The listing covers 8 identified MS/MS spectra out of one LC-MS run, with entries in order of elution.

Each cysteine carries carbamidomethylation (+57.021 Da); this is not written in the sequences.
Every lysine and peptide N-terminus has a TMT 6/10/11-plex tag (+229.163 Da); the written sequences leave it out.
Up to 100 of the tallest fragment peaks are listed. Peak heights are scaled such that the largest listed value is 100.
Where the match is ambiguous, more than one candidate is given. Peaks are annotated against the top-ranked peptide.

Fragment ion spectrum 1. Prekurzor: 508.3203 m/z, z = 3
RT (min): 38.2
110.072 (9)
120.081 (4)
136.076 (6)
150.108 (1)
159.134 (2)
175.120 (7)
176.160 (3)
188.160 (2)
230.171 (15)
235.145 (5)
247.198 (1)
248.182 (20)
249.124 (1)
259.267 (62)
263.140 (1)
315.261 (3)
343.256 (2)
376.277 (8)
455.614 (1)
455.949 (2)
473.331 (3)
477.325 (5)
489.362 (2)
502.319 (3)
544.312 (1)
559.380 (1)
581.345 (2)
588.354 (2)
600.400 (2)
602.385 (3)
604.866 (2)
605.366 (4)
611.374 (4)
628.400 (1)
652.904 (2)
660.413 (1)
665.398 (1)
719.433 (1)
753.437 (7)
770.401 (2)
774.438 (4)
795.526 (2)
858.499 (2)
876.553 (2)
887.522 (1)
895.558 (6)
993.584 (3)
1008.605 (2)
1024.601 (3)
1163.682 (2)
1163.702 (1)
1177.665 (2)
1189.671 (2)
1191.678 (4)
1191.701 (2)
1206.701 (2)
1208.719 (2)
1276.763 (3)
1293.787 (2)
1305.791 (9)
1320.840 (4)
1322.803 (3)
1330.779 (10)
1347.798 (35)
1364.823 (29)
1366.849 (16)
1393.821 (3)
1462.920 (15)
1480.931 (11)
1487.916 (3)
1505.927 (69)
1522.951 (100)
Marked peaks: immonium Y 136.076 | y1+ 175.120 | cleaved tag 230.171 | a1+ 315.261 | b1+ 343.256 | p-H2O+++ 502.319 | a3+ 600.400 | y3-NH3+ 602.385 | b3-NH3+ 611.374 | b3+ 628.400 | b4-NH3+ 774.438 | b5-NH3+ 887.522 | y5+ 895.558 | y6+ 1024.601 | y7-NH3+ 1163.682 | p+ 1522.951
Call: IREYISKR
Est. probability: 90%
Runners-up: none found

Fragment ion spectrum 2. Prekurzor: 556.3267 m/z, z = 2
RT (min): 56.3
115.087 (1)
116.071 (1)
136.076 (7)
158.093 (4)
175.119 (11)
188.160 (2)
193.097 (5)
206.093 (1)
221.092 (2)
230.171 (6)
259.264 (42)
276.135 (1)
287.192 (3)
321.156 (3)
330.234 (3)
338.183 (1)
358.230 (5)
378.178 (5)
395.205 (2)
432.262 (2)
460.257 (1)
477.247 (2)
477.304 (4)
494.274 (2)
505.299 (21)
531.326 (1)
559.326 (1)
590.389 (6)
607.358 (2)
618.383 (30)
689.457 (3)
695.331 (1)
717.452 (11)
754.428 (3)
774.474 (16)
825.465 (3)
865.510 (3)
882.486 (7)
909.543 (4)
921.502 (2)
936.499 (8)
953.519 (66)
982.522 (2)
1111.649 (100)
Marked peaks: immonium Y 136.076 | y1-NH3+ 158.093 | y1+ 175.119 | cleaved tag 230.171 | b1+ 287.192 | y2-NH3+ 321.156 | a2+ 330.234 | y2+ 338.183 | b2+ 358.230 | y3-NH3+ 378.178 | y3+ 395.205 | y4-NH3+ 477.247 | a3+ 477.304 | y4+ 494.274 | b3+ 505.299 | a4+ 590.389 | y5+ 607.358 | b4+ 618.383 | a5+ 689.457 | b5+ 717.452 | y6+ 754.428 | b6+ 774.474 | y7+ 825.465 | p+ 1111.649
Call: GAFLVGYR
Est. probability: 99%
Runners-up: none found

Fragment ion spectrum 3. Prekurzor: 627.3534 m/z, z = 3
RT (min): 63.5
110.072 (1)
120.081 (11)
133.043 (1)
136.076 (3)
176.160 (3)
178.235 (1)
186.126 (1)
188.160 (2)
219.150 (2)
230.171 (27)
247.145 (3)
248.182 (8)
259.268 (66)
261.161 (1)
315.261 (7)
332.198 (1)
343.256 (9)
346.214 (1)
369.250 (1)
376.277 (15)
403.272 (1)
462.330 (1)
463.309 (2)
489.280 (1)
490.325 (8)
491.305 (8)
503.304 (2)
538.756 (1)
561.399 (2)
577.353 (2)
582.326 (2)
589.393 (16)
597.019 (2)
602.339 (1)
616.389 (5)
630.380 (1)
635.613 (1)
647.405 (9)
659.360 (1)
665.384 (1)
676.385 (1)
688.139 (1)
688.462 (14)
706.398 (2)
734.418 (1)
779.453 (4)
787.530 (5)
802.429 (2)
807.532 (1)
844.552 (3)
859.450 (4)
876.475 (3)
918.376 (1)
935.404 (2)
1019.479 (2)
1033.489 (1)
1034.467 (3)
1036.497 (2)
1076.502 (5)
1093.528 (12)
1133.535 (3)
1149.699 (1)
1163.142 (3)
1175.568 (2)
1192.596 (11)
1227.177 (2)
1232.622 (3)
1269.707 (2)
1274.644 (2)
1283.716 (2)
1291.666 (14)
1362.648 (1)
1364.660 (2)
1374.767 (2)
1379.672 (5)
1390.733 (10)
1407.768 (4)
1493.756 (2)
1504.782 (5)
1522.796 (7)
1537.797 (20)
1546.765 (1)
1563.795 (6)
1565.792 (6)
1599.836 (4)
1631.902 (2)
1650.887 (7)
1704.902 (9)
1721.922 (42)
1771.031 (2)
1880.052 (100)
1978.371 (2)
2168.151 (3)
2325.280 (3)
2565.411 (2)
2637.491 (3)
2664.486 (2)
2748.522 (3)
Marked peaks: immonium F 120.081 | immonium C(cam) 133.043 | cleaved tag 230.171 | a1+ 315.261 | b1+ 343.256 | FVV internal 346.214 | y1+ 376.277 | a2+ 462.330 | b2+ 490.325 | y2+ 491.305 | y8-NH3++ 538.756 | a3+ 561.399 | b3+ 589.393 | y3-NH3+ 630.380 | y3+ 647.405 | b4+ 688.462 | b5+ 787.530 | y5-NH3+ 802.429 | b6+ 844.552 | y6-NH3+ 859.450 | y6+ 876.475 | y7-NH3+ 1019.479 | y7+ 1036.497 | y8-NH3+ 1076.502 | y8+ 1093.528 | y9-NH3+ 1175.568 | y9+ 1192.596 | y10-NH3+ 1274.644 | y10+ 1291.666 | y11+ 1390.733 | b12+ 1504.782 | y12+ 1537.797 | p+ 1880.052
Call: LFVVVGCGGDRDK
Est. probability: 99%
Runners-up: none found

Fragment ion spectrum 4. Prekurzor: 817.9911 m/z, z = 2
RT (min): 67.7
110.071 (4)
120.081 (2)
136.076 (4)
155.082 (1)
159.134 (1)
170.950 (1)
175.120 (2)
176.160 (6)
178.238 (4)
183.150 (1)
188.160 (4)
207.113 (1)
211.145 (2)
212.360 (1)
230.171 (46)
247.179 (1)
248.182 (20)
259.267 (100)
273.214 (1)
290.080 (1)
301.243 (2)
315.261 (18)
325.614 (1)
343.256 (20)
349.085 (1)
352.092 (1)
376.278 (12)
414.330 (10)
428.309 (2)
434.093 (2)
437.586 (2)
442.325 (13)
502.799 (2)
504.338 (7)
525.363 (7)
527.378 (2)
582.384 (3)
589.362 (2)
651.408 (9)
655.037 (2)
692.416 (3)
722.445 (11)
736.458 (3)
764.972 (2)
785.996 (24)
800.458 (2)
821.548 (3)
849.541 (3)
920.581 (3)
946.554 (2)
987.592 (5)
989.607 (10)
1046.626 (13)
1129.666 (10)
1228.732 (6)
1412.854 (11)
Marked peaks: immonium F 120.081 | cleaved tag 230.171 | a1+ 315.261 | b1+ 343.256 | y1+ 376.278 | a2+ 414.330 | b2+ 442.325 | y2+ 504.338 | b3-CH4SO+ 525.363 | b4-CH4SO+ 582.384 | b3+ 589.362 | y3+ 651.408 | y4+ 722.445 | b6-CH4SO+ 736.458 | p-CH4SO++ 785.996 | b6+ 800.458 | b7-CH4SO+ 849.541 | b8-CH4SO+ 920.581 | y7+ 989.607 | y8+ 1046.626 | y9-CH4SO+ 1129.666 | y10-CH4SO+ 1228.732
Call: IVM[Oxidation]GPGIAFQK
Est. probability: 99%
Runners-up: none found

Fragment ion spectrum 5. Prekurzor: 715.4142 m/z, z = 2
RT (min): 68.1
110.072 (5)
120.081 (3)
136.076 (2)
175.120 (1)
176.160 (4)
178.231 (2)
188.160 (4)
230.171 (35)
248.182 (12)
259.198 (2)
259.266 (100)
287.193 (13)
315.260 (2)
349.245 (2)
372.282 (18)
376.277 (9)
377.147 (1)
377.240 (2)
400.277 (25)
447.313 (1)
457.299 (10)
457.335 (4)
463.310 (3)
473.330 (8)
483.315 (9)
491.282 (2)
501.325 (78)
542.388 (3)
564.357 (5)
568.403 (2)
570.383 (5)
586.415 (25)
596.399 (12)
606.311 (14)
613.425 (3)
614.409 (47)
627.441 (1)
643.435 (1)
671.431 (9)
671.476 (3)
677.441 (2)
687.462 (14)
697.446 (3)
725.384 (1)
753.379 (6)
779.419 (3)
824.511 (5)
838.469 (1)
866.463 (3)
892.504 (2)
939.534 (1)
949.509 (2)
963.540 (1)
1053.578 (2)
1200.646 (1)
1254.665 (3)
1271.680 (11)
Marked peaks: immonium F 120.081 | cleaved tag 230.171 | a1+ 349.245 | y1+ 376.277 | b1+ 377.240 | y2+ 463.310 | b2+ 491.282 | y3+ 564.357 | b3+ 606.311 | y4+ 677.441 | a4+ 725.384 | b4+ 753.379 | y5+ 824.511 | a5+ 838.469 | b5+ 866.463 | y6+ 939.534 | b6-H2O+ 949.509 | y7+ 1053.578
Call: FNDFITSK
Est. probability: 90%
Runners-up: none found

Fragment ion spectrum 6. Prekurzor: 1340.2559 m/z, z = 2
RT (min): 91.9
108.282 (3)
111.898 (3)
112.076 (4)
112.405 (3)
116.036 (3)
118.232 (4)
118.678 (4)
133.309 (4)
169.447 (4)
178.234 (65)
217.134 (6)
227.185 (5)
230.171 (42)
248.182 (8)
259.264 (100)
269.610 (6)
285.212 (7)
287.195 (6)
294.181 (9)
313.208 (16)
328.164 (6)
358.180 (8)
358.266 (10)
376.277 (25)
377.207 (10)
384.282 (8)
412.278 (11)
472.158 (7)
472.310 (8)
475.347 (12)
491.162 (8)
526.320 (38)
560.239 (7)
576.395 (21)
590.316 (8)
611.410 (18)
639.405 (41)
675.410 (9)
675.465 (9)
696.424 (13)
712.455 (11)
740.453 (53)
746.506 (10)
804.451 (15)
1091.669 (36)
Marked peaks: cleaved tag 230.171 | PIM[Oxidation] internal 358.180 | y1-H2O+ 358.266 | y1+ 376.277 | b1+ 377.207 | b2-CH4SO+ 412.278 | y2+ 475.347 | b3-CH4SO+ 526.320 | y3+ 576.395 | b3+ 590.316 | b4-CH4SO+ 639.405 | y4+ 675.465 | b5-CH4SO+ 740.453 | y5+ 746.506 | b5+ 804.451 | y8+ 1091.669
Call: M[Oxidation]VNLTPIM[Oxidation]IEGQPFTAVTVK
Est. probability: 90%
Runners-up: none found

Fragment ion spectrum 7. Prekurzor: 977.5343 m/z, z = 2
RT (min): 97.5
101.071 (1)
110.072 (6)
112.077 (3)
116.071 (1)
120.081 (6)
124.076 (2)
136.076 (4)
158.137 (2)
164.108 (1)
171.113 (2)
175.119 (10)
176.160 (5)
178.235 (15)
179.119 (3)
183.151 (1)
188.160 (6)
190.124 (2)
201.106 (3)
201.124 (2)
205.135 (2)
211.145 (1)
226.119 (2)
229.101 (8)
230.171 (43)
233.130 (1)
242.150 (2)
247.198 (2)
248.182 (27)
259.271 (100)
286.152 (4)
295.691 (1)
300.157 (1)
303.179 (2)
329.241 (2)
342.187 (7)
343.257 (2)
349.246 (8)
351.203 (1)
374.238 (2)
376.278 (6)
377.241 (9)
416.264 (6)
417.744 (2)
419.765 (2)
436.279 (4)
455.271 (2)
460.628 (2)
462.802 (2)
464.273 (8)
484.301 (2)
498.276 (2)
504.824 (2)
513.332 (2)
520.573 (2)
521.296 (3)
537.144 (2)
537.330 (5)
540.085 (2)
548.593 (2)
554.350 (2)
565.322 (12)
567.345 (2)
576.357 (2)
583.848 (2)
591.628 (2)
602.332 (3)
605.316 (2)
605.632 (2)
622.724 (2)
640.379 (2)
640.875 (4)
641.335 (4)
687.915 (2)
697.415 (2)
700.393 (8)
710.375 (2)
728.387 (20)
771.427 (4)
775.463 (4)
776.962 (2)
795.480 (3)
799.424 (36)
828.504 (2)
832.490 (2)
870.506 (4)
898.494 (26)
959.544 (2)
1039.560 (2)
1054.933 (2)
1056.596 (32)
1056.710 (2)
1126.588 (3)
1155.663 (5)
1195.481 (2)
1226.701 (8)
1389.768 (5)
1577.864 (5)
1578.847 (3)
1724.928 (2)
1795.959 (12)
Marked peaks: immonium Q 101.071 | immonium F 120.081 | immonium Y 136.076 | y1+ 175.119 | cleaved tag 230.171 | y2-NH3+ 286.152 | IGE internal 300.157 | y2+ 303.179 | PMI internal 342.187 | a1+ 349.246 | b1+ 377.241 | y3+ 416.264 | a2+ 436.279 | PMII internal 455.271 | b2+ 464.273 | a3+ 537.330 | b3+ 565.322 | y5+ 602.332 | PMIIGE internal 641.335 | a4+ 700.393 | b4-H2O+ 710.375 | b4+ 728.387 | a5+ 771.427 | b5+ 799.424 | y7+ 828.504 | b6+ 898.494 | y8+ 959.544 | y9-NH3+ 1039.560 | y9+ 1056.596 | b8+ 1126.588 | y10+ 1155.663 | y11+ 1226.701 | y12+ 1389.768
Call: FSTYAVPMIIGEIQR
Est. probability: 99%
Runners-up: none found

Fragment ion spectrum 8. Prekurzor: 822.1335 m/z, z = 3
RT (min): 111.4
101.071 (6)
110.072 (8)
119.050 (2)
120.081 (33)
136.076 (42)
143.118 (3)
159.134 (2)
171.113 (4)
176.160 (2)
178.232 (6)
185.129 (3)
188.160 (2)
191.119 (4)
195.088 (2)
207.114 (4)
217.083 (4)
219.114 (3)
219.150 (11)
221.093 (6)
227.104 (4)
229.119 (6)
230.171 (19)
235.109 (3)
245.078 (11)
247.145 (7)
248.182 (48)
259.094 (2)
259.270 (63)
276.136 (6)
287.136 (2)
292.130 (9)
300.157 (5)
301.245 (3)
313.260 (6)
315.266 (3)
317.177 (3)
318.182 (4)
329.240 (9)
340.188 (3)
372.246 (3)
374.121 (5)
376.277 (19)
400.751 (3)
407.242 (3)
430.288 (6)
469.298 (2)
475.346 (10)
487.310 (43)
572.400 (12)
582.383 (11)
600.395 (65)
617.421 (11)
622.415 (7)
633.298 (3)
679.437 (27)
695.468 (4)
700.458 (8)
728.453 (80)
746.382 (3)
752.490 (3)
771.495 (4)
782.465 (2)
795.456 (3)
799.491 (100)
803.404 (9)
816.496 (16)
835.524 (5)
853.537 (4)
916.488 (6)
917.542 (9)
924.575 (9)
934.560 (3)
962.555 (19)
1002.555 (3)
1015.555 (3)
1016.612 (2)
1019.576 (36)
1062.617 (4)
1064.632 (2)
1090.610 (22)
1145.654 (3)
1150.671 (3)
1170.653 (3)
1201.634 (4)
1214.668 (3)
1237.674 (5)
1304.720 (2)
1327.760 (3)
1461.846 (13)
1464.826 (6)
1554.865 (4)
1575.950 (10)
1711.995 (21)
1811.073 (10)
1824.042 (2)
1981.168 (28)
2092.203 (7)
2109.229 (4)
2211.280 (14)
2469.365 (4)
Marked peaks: cleaved tag 230.171 | b2+ 372.246 | b3+ 469.298 | b4+ 582.383 | y6+ 633.298 | b5+ 695.468 | y7+ 746.382 | b6+ 752.490 | y8+ 803.404 | b7-H2O+ 835.524 | b7+ 853.537 | y9+ 916.488 | b8+ 924.575 | y10+ 1015.555 | b10+ 1150.671 | y11+ 1201.634
Call: AAPLIGTAPELWVLGLGENSAR
Est. probability: 90%
Runners-up: none found

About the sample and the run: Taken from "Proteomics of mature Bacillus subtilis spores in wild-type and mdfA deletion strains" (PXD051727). The sample derives from Bacillus subtilis PY79. Sample details: strain: PY79; material: mature spores; extract: high pH reversed-phase peptide fraction; fraction: 7. Proteins were digested with trypsin. Instrument of acquisition: Orbitrap Fusion.